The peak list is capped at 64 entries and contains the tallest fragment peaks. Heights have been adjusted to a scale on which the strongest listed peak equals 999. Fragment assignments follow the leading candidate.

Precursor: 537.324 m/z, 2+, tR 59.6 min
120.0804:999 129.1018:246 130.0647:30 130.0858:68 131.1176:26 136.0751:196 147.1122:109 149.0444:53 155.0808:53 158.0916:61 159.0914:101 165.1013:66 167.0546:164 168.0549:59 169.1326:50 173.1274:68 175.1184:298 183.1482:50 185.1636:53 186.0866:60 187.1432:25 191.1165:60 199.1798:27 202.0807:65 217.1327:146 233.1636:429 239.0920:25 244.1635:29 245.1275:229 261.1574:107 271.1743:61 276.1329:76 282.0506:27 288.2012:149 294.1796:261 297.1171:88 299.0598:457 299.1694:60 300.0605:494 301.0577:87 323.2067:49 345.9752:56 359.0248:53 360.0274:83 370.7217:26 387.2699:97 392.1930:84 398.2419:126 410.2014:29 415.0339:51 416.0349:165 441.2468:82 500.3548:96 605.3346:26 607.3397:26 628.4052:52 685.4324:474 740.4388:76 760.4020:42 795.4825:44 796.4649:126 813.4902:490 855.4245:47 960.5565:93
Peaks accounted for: imm(F) 120.0804, y7 813.4902, y6 685.4324, a2 233.1636, y1 175.1184, y2 288.2012, y7-NH3 796.4649, b2 261.1574, y3 387.2699, y4 500.3548, y8 960.5565, FQ internal 276.1329, y1-NH3 158.0916, y2-NH3 271.1743, GQL internal 299.1694, QG internal 186.0866, y5 628.4052
Proposed peptides:
1) LFQGQLVLR (secure, 99%)
Mods: none | Formula: C50H84N14O12 | Explained intensity: 45% | Backbone bonds with an ion: 8 of 8 | Protein match: Ubiquitin carboxyl-terminal hydrolase 1 (Usp1, Q8BJQ2) | Measured neutral mass: 1072.633 Da | Residues whose order the peaks leave open: none

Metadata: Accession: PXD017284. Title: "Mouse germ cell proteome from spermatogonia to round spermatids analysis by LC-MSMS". Source species: Mus musculus. Sample details: material: male germ cells; fraction: fraction 5. The digestion used trypsin. How were the spectra acquired? On Q Exactive HF, using HCD.